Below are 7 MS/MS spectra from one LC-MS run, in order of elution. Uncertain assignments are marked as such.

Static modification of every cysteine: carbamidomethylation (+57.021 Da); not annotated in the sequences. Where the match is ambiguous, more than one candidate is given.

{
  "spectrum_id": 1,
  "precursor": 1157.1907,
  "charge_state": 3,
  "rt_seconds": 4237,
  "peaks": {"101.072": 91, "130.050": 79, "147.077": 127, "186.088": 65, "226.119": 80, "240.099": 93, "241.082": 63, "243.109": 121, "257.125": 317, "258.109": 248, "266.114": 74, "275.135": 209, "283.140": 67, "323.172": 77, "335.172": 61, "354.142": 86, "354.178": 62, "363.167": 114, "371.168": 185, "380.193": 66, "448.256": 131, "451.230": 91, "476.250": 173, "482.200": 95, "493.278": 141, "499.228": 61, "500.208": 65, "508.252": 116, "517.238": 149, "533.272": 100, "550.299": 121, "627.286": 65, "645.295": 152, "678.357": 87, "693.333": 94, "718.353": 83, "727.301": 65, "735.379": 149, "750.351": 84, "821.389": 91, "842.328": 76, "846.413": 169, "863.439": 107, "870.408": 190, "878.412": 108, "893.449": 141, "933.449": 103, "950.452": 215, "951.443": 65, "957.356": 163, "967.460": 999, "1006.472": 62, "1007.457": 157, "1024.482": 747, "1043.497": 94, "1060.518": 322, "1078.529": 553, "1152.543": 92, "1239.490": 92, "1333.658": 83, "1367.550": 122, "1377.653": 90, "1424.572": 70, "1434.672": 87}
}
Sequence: QGPPLGGQQSQPSAGDGNQDDGPQQGPPQQGGQQQ via the M+1 peak [strong]
Measured neutral mass: 3468.550 Da (M+1 peak)
Ions assigned: y9 = 967.460, y10 = 1024.482, b11 = 1078.529, b11-H2O = 1060.518, y2-H2O = 257.125, y2-NH3 = 258.109, y2 = 275.135, y8 = 870.408, int(GGQQ) = 371.168, b5-NH3 = 476.250, b9-NH3 = 846.413, y10-NH3 = 1007.457, y6 = 645.295, y5 = 517.238, b8 = 735.379, b5 = 493.278, y1 = 147.077, int(NQ) = 243.109, b6 = 550.299, int(PQQGP) = 508.252, b4-NH3 = 363.167, b9 = 863.439, b10-NH3 = 933.449, b6-NH3 = 533.272, y11 = 1152.543, int(PPQQ) = 451.230, a1 = 101.072, y13 = 1377.653, y14 = 1434.672, b8-NH3 = 718.353, b14 = 1333.658, int(QP) = 226.119, y1-NH3 = 130.050, int(PPQ) = 323.172, b3-NH3 = 266.114, b3 = 283.140, b4 = 380.193, b2 = 186.088, y5-NH3 = 500.208, int(PQQ) = 354.178

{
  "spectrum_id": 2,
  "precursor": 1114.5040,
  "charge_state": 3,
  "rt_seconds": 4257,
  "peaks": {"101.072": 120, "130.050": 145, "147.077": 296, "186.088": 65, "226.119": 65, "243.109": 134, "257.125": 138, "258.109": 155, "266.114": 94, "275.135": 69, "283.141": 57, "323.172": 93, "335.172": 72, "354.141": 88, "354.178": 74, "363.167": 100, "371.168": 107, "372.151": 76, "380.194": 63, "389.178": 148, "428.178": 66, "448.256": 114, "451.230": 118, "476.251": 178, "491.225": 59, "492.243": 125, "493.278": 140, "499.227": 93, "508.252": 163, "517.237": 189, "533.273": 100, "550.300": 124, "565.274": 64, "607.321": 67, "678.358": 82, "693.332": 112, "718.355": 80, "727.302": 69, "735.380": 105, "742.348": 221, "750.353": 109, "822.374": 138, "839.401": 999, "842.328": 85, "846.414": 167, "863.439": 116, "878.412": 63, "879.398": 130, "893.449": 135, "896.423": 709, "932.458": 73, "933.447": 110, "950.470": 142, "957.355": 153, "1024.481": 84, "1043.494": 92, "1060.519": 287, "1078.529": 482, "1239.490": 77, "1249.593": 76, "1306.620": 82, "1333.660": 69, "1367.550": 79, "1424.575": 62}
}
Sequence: QGPPLGGQQSQPSAGDGNQDDGPQQGPPQQGGQQ via the M+1 peak [strong]
Measured neutral mass: 3340.490 Da (M+1 peak)
Ions assigned: y8 = 839.401, y9 = 896.423, b11 = 1078.529, y1 = 147.077, b11-H2O = 1060.519, y7 = 742.348, y5 = 517.237, b5-NH3 = 476.251, b9-NH3 = 846.414, int(PQQGP) = 508.252, y2-NH3 = 258.109, y4 = 389.178, y1-NH3 = 130.050, b10 = 950.470, b5 = 493.278, y8-NH3 = 822.374, y2-H2O = 257.125, int(NQ) = 243.109, y9-NH3 = 879.398, b6 = 550.300, a1 = 101.072, int(PPQQ) = 451.230, b9 = 863.439, b10-NH3 = 933.447, y4-H2O = 371.168, b8 = 735.380, b4-NH3 = 363.167, b6-NH3 = 533.273, b3-NH3 = 266.114, int(PPQ) = 323.172, y10 = 1024.481, y13 = 1306.620, b8-NH3 = 718.355, y4-NH3 = 372.151, y12 = 1249.593, int(PQQ) = 354.178, b10-H2O = 932.458, b14 = 1333.660, y2 = 275.135, b7 = 607.321, int(PSAGD) = 428.178, b2 = 186.088, int(QP) = 226.119, int(PPQQGG) = 565.274, b4 = 380.194, b3 = 283.141

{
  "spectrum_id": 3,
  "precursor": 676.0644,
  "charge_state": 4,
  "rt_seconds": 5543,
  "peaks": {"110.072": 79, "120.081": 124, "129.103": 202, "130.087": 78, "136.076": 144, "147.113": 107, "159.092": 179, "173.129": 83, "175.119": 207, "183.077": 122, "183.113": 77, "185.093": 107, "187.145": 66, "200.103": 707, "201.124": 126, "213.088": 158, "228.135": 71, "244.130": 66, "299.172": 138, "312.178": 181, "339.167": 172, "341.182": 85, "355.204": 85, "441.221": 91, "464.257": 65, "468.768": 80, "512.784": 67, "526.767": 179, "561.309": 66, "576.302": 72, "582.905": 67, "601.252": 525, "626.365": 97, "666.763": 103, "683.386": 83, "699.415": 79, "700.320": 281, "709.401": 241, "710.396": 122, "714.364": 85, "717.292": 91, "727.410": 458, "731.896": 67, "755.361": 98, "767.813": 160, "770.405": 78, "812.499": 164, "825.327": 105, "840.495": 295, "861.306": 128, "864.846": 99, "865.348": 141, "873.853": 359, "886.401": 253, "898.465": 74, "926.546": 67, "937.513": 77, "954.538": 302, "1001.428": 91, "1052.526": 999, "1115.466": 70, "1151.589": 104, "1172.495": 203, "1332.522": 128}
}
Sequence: GVIKEVTIN(+0.98)PDTTCGNDWVCEHR [strong]
Precursor error: +0.5 ppm; Measured neutral mass: 2700.228 Da
Ions assigned: y4 = 601.252, y14++ = 873.853, y5 = 700.320, y6 = 886.401, y1 = 175.119, y9 = 1172.495, a2 = 129.103, y2 = 312.178, imm W = 159.092, y12++ = 767.813, y14-NH3++ = 865.348, y10 = 1332.522, y13++ = 825.327, y10++ = 666.763, y14-H2O++ = 864.846, y7 = 1001.428, y11++ = 717.292, y3 = 441.221, imm H = 110.072, y8 = 1115.466, y14+++ = 582.905

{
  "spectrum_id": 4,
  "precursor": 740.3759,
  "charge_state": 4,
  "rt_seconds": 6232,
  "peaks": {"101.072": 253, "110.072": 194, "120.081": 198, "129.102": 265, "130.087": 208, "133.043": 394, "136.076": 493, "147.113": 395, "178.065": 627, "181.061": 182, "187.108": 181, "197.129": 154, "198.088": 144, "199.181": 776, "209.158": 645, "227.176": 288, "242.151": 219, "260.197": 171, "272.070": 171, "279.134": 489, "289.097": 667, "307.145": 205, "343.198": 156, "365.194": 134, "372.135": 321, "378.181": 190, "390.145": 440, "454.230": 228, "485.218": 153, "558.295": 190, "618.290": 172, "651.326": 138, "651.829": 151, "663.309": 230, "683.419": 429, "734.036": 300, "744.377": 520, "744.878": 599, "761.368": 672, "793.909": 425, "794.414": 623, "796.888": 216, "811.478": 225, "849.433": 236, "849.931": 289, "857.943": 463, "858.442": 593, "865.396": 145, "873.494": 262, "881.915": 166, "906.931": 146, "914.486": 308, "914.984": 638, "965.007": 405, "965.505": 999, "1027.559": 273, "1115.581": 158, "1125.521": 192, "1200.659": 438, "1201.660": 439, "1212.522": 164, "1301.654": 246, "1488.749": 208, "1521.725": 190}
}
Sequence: EN(+0.98)IKKQCQTLQVSVADAEQRGENALK [weak]; or ENIKKQCQTLQVSVADAEQRGENALK via the M+1 peak [very weak]; or ENIKKQ(+0.98)CQTLQVSVADAEQRGENALK [very weak]; or ENIKKQCQ(+0.98)TLQVSVADAEQRGENALK [very weak]
Measured neutral mass: 2957.474 Da
Ions assigned for the leading candidate: y17++ isotope = 914.984, y15++ isotope = 794.414, y14++ isotope = 744.878, y16++ isotope = 858.442, y14++ = 744.377, y16++ = 857.943, y15++ = 793.909, y18++ = 965.007, y1 = 147.113, imm C(cam) = 133.043, y17++ = 914.486, y16-NH3++ isotope = 849.931, y1-H2O = 129.102, imm Q = 101.072, y12 = 1301.654, y16-NH3++ = 849.433, y1-NH3 = 130.087, y10++ = 558.295, y2 = 260.197, y10 = 1115.581, y12++ isotope = 651.829, y12++ = 651.326

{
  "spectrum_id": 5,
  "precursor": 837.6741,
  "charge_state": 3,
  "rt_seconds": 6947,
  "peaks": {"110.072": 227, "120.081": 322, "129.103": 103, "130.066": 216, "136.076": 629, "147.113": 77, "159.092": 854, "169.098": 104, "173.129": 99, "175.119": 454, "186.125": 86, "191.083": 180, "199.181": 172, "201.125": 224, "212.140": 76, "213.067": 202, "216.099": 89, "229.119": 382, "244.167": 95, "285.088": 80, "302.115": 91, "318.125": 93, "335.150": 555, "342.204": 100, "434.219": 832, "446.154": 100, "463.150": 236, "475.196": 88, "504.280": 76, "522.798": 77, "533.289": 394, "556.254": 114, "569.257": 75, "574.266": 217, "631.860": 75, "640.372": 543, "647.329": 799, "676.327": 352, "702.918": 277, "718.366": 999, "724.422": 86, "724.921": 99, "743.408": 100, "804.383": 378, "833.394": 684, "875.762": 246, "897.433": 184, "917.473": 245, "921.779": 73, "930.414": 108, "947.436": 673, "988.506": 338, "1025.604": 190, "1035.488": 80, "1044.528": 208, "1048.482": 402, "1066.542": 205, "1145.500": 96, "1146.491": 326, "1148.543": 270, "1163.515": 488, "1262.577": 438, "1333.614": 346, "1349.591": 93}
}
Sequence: (+43.01)-GGSWGSVCDDDWDVVDANVVCR [strong]
Precursor error: -8.8 ppm; Measured neutral mass: 2510.000 Da
Ions assigned: y6 = 718.366, imm W = 159.092, y3 = 434.219, y5 = 647.329, y7 = 833.394, y2 = 335.150, y1 = 175.119, y4 = 533.289, y2-NH3 = 318.125

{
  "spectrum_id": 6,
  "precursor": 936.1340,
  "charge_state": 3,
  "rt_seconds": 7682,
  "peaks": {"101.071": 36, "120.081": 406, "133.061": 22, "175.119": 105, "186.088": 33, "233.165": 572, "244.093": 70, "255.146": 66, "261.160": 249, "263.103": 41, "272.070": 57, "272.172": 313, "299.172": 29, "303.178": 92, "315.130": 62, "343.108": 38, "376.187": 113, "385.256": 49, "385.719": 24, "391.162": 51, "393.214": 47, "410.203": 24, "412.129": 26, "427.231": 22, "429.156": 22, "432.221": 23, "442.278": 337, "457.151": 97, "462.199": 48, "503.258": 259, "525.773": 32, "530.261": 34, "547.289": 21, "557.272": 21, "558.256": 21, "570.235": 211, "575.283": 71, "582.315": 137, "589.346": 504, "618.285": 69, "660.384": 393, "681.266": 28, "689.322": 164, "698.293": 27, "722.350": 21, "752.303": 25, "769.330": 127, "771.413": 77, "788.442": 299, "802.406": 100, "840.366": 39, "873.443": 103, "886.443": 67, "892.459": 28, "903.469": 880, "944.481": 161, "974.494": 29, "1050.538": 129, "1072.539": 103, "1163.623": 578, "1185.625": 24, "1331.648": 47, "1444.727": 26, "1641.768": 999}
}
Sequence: WDPFRDWYPHSRLFDQAFGLPR [strong]
Precursor error: +8.5 ppm; Measured neutral mass: 2805.380 Da
Ions assigned: y8 = 903.469, y10 = 1163.623, int(LF-CO) = 233.165, y5 = 589.346, imm F = 120.081, y6 = 660.384, y4 = 442.278, y2 = 272.172, y7 = 788.442, int(LF) = 261.160, y10++ = 582.315, y9 = 1050.538, int(LFD) = 376.187, y1 = 175.119, y7-NH3 = 771.413, int(DQ) = 244.093, y8-NH3 = 886.443, y2-NH3 = 255.146, int(DQA) = 315.130, int(FDQ) = 391.162, y3 = 385.256, int(FDQA) = 462.199, int(FD) = 263.103, imm Q = 101.071, y9++ = 525.773

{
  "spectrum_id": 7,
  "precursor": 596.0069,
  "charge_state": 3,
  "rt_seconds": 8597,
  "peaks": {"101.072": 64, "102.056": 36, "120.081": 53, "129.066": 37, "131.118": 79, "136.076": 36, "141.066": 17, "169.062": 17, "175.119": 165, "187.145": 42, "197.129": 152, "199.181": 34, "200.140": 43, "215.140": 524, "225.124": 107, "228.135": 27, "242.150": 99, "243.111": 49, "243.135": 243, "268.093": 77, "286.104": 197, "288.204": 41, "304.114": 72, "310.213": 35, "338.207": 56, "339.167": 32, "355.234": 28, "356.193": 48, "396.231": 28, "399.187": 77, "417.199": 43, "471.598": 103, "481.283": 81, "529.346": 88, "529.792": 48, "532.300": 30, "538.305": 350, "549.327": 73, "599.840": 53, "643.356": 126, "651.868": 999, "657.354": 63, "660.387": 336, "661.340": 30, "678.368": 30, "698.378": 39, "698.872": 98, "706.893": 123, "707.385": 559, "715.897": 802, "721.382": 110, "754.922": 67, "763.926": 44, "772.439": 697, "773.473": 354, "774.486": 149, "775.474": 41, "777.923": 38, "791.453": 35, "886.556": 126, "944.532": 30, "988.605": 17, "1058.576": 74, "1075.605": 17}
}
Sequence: Q(+0.98)LLQNINGIIEAFRR [moderate]; or QLLQNINGIIEAFRR via the M+1 peak [very weak]
Measured neutral mass: 1784.999 Da
Ions assigned for the leading candidate: y11++ = 651.868, y12++ = 715.897, y13++ = 772.439, y12-NH3++ = 707.385, a2 = 215.140, y9++ = 538.305, b2 = 243.135, y1 = 175.119, y11-NH3++ = 643.356, y12-H2O++ = 706.893, b2-H2O = 225.124, int(LQ) = 242.150, y8++ = 481.283, y9-NH3 = 1058.576, y4 = 549.327, imm Q = 101.072, b3-H2O = 338.207, imm F = 120.081, int(QN) = 243.111, int(LQN) = 356.193, y9-NH3++ = 529.792, y13-NH3++ = 763.926, int(NI-CO) = 200.140, a1 = 102.056, y6 = 791.453, y5-NH3 = 661.340, y5 = 678.368, y4-NH3 = 532.300, y8-NH3 = 944.532, y6++ = 396.231, int(LLQ) = 355.234, int(NI) = 228.135, y9 = 1075.605

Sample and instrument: In terms of species, the sample is from Homo sapiens. Conditions of this sample: material: stimulated saliva; extract: LysC and trypsin digest; method: nano-LC C18 reversed phase, Q Exactive HF, top12 DDA HCD. Ions fragmented via HCD.